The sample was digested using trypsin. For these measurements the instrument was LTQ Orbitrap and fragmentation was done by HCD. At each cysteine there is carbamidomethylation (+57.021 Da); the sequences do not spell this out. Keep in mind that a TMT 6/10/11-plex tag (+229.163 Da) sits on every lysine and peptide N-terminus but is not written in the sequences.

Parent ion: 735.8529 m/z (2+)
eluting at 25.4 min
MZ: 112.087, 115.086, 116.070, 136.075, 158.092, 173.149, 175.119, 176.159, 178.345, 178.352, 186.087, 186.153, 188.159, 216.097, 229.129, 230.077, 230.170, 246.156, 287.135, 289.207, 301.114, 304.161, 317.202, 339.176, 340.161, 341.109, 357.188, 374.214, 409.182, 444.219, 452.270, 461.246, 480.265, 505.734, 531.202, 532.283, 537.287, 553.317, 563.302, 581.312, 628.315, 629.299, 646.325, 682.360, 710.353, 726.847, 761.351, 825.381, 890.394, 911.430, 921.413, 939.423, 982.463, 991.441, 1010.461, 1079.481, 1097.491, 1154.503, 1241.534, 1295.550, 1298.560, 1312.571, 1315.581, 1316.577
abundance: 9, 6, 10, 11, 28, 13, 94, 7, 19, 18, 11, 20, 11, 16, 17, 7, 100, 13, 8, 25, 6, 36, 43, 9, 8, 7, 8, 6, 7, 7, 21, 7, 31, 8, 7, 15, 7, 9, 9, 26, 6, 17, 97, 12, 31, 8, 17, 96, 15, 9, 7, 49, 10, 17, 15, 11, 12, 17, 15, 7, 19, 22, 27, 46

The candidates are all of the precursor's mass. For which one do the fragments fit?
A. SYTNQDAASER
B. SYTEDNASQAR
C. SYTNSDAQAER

Pick B, SYTEDNASQAR.

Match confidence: secure
Ion assignments:
imm R-NH3	112.087
imm Y	136.075
y(1)-NH3	158.092
y(1)	175.119
NA internal	186.087
SQ internal	216.097
y(2)-NH3	229.129
DN internal	230.077
tag ion	230.170
y(2)	246.156
ASQ internal	287.135
a(1)	289.207
DNA internal	301.114
b(1)	317.202
y(3)-NH3	357.188
y(3)	374.214
y(4)-NH3	444.219
a(2)	452.270
y(4)	461.246
b(2)	480.265
y(5)	532.283
a(3)	553.317
b(3)-H2O	563.302
b(3)	581.312
y(6)-H2O	628.315
y(6)-NH3	629.299
y(6)	646.325
a(4)	682.360
b(4)	710.353
precursor-H2O 2+	726.847
y(7)	761.351
b(5)	825.381
y(8)	890.394
a(6)	911.430
b(6)-H2O	921.413
b(6)	939.423
a(7)	982.463
y(9)	991.441
b(7)	1010.461
b(8)-H2O	1079.481
b(8)	1097.491
y(10)	1154.503